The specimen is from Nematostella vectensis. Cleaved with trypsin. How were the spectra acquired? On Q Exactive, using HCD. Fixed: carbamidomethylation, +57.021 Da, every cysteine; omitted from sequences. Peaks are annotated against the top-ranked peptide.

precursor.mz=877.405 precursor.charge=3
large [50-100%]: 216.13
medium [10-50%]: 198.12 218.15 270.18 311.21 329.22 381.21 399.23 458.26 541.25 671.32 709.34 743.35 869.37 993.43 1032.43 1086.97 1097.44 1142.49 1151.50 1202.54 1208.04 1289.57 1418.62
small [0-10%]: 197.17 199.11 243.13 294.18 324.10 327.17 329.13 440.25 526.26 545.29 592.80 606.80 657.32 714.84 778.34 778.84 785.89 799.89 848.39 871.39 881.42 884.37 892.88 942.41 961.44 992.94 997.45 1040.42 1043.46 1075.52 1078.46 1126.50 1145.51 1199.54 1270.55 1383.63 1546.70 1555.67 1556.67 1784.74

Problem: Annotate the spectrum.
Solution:
218.15	y2 +AK
381.21	y3 +Y
541.25	y4 +C
709.34	y6 +PA
869.37	y7 +C
1032.43	y8 +Y
1145.51	y9 +I
1202.54	y10 +G
1289.57	y11 +S
1418.62	y12 +E
1555.67	y13 +H
778.34	y13^2+
1784.74	y15 +ND
892.88	y15^2+
942.41	y16^2+ +V
1043.46	y18^2+ +TT
1086.97	y19^2+ +S
1151.50	y20^2+ +E
1208.04	y21^2+ +L
848.39	y22^3+ +K
216.13	b2 +SK
329.22	b3 +L
458.26	b4 +E
545.29	b5 +S
606.80	b11^2+
671.32	b12^2+ +E
714.84	b13^2+ +S
743.35	b14^2+ +G
799.89	b15^2+ +I
881.42	b16^2+ +Y
961.44	b17^2+ +C
884.37	y15-NH3^2+
1078.46	y19-NH3^2+
1142.49	y20-H2O^2+
198.12	b2-H2O
199.11	b2-NH3
311.21	b3-H2O
440.25	b4-H2O
871.39	prec-H2O^3+
243.13	internal-LE
324.10	internal-YC
329.13	internal-CPA
778.84	y13^2+ M+1
1556.67	y13 M+1

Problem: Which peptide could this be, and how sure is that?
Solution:
1. SKLESTTVNDHESGIYCPACYAK | high, 99%